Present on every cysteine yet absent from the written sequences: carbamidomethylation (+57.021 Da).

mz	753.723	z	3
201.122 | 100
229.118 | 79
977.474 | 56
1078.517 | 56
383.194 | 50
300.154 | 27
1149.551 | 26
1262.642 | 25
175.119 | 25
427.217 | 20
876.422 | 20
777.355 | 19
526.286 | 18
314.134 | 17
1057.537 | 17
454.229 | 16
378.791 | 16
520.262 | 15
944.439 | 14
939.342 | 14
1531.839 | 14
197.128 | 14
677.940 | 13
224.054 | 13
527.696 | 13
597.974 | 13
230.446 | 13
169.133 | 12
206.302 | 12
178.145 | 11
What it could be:
  DLATAPTDLVLATTVENDMLR | 90%
Modifications: none
Chemical formula: C96H163N25O35S
Theoretical neutral mass: 2258.1464 Da
Matched intensity: 73%
Bonds covered: 9 of 20
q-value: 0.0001
Measured neutral mass: 2258.147 Da
Assignments: 175.119 = y(1), 201.122 = a(2), 229.118 = b(2), 300.154 = b(3), 314.134 = PTD internal, 383.194 = b(4)-H2O, 427.217 = PTDL internal, 454.229 = b(5)-H2O, 526.286 = PTDLV internal, 777.355 = y(6), 876.422 = y(7), 977.474 = y(8), 1078.517 = y(9), 1149.551 = y(10), 1262.642 = y(11)

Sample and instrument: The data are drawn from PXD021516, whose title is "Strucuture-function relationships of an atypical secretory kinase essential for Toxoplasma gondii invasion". The sample was prepared from Toxoplasma gondii GT1. The peptides result from digestion with trypsin. What were the spectra measured on? Q Exactive Plus.